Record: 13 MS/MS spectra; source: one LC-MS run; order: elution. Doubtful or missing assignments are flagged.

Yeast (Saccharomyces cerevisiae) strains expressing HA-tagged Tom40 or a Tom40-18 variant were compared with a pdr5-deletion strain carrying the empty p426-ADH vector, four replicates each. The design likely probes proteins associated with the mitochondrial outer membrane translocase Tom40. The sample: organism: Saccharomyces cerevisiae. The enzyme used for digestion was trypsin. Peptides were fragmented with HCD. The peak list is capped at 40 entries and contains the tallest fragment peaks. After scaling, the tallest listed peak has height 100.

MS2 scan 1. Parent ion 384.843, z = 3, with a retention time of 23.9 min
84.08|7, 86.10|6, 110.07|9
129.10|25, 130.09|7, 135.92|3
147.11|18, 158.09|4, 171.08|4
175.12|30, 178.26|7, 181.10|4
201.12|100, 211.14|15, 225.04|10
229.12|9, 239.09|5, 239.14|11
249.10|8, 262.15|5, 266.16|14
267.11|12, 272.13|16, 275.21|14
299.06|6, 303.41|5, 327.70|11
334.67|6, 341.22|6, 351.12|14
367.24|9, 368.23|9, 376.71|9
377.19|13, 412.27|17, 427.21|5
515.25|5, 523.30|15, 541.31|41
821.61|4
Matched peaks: -
Ranked matches: no reliable match

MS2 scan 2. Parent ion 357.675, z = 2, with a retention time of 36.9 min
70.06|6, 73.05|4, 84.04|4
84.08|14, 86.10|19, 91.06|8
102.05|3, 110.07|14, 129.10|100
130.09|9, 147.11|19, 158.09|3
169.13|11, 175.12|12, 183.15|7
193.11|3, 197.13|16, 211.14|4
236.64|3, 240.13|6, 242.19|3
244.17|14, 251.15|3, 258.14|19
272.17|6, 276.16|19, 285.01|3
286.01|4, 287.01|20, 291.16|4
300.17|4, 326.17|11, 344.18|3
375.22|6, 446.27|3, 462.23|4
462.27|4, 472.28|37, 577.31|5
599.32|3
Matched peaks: -
Ranked matches: no peptide assigned

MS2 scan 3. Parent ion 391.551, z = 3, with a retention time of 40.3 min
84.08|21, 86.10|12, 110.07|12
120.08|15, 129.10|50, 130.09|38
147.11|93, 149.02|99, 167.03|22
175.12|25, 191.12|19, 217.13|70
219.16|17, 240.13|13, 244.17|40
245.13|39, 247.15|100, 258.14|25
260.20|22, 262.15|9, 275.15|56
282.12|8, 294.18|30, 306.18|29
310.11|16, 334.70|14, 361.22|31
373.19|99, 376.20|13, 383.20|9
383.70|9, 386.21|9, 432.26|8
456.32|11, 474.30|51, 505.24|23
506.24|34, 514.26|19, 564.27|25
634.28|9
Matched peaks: -
Ranked matches: no peptide assigned

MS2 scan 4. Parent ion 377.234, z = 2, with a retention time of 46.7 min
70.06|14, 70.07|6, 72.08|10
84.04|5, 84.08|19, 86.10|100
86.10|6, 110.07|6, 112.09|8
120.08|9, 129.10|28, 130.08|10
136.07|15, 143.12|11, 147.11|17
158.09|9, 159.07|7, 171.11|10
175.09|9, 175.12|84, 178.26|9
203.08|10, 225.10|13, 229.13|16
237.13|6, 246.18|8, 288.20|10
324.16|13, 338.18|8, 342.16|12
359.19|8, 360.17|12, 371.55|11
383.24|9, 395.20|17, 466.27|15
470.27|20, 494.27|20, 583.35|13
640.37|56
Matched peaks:
mz,ion
147.11,y1 +K
246.18,y2 +V
383.24,y3 +H
470.27,y4 +S
583.35,y5 +I
640.37,y6 +G
171.11,b2 +LG
129.10,y1-H2O
130.08,y1-NH3
143.12,a2
225.10,SH internal
237.13,HV internal
324.16,SHV internal
338.18,ISH internal
395.20,GISH internal
72.08,imm(V)
84.08,imm(K-NH3)
86.10,imm(L/I)
110.07,imm(H)
Ranked matches:
* LGISHVK | 0.95
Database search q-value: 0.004
Order not fixed by the main ion series: none

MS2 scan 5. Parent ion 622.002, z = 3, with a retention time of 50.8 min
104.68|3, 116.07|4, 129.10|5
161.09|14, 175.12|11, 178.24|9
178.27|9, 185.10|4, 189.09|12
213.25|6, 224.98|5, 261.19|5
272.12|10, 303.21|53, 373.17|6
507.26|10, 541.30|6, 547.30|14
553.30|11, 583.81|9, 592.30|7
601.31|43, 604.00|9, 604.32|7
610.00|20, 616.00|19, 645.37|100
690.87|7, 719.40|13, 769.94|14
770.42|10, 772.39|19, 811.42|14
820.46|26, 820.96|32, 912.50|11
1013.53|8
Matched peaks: -
Ranked matches: no peptide assigned

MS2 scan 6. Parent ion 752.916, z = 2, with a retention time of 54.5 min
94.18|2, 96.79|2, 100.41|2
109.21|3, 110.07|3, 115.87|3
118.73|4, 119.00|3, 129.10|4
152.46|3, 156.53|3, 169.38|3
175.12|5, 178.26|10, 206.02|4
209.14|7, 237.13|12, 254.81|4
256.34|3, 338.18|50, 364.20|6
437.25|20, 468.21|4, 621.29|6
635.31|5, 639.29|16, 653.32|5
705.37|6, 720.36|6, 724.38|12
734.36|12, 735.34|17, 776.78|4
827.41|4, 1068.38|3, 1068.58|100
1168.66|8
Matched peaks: -
Ranked matches: unidentified

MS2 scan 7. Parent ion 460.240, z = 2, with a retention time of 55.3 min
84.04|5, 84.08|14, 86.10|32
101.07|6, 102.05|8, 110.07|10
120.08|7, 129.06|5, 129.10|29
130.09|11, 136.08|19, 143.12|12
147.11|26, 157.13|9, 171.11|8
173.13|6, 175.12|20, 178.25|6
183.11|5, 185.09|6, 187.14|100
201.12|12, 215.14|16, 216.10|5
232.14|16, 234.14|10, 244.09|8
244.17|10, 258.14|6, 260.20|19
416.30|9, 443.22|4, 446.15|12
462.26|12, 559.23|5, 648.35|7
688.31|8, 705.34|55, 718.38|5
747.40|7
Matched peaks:
mz,ion
147.11,y1 +K
260.20,y2 +L
462.26,y4 +SD
705.34,y6 +NE
215.14,b2 +TI
129.10,y1-H2O
130.09,y1-NH3
688.31,y6-NH3
187.14,a2
216.10,NE-CO internal
244.09,NE internal
446.15,NESD internal
84.04,imm(E-H2O)
84.08,imm(K-NH3)
86.10,imm(L/I)
102.05,imm(E)
Ranked matches:
* TINESDLK | 0.80

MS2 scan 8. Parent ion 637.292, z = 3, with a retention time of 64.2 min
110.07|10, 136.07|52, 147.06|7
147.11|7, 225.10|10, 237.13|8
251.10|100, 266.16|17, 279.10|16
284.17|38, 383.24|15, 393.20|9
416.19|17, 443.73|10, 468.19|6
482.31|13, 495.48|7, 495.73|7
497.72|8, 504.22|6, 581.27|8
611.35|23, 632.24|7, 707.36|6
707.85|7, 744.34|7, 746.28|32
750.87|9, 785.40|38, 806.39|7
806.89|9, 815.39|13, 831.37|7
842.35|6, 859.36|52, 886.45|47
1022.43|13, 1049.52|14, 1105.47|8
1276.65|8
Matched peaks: -
Ranked matches: no peptide assigned

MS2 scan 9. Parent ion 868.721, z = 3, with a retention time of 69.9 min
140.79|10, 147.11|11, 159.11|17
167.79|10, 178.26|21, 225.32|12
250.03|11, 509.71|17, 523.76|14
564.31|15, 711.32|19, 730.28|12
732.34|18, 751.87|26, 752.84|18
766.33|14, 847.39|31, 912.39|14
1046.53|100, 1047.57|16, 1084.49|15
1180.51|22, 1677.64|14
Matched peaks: -
Ranked matches: unassigned

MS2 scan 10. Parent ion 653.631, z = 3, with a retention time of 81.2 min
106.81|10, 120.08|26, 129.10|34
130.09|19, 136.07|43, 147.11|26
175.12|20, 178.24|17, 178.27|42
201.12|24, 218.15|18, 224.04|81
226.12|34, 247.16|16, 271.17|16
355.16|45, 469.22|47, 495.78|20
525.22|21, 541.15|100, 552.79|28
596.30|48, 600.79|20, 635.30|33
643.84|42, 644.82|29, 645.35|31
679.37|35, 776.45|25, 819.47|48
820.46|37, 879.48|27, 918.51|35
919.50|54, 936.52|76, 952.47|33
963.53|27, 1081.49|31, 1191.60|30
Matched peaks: -
Ranked matches: unidentified

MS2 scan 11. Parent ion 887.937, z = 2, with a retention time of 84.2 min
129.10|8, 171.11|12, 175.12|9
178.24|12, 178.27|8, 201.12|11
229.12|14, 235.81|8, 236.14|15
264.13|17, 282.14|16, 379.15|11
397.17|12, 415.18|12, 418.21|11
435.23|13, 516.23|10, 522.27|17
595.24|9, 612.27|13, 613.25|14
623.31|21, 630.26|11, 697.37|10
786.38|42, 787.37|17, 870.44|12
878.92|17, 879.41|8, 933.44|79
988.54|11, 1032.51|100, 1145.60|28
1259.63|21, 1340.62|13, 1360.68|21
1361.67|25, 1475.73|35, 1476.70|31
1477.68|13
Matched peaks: -
Ranked matches: no peptide assigned

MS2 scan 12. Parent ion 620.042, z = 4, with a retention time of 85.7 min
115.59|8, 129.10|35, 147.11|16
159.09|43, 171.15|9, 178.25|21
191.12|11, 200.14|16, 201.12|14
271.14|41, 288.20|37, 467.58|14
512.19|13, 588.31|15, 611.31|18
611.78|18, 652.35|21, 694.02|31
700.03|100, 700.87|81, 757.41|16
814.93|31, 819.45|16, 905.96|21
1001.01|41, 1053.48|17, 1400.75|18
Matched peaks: -
Ranked matches: no confident match

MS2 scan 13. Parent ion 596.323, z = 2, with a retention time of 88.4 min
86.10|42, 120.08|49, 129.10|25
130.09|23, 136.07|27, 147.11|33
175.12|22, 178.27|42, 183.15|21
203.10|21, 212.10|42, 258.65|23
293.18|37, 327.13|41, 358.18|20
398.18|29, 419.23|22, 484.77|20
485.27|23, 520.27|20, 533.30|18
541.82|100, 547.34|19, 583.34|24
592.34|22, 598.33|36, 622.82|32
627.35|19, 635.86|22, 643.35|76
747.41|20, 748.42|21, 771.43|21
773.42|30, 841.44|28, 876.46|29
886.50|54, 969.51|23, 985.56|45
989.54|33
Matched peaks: -
Ranked matches: no confident match